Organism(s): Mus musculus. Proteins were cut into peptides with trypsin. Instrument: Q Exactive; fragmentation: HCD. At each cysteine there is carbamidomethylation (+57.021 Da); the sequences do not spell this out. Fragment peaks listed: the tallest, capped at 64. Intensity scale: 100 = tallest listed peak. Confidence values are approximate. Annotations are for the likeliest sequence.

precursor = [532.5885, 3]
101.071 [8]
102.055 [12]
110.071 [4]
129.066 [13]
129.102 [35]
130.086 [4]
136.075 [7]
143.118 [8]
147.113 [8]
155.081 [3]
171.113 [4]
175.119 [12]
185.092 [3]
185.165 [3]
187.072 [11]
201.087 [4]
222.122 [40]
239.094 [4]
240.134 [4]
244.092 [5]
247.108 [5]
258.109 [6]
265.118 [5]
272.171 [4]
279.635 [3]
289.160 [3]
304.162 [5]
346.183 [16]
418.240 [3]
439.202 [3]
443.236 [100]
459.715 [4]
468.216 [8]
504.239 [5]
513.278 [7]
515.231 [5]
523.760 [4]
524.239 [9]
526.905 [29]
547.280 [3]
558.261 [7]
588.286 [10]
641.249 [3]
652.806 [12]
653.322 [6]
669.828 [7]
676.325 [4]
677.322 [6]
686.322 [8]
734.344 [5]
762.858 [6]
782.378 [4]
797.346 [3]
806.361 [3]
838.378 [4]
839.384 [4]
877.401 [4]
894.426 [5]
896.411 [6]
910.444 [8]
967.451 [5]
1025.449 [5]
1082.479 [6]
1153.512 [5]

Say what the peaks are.
y1 +R at 175.119, y3 +GG at 289.160, y4 +G at 346.183, y5 +P at 443.236, y5^2+ at 222.122, y6 +D at 558.261, y6^2+ at 279.635, y8 +GA at 686.322, y14^2+ at 669.828, y15^2+ +E at 734.344, y16^2+ +G at 762.858, b2 +AG at 129.066, b3 +E at 258.109, b5 +VR at 513.278, b9 at 910.444, b10 +G at 967.451, b12 +AD at 1153.512, y9-H2O at 797.346, a2 at 101.071, prec-NH3^3+ at 526.905, internal-PG at 155.081, internal-GE at 187.072, internal-GEG at 244.092, imm. E at 102.055

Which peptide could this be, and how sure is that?
AGEVRPNGEGADPGGGR
Reliability: confident
Runners-up: nothing close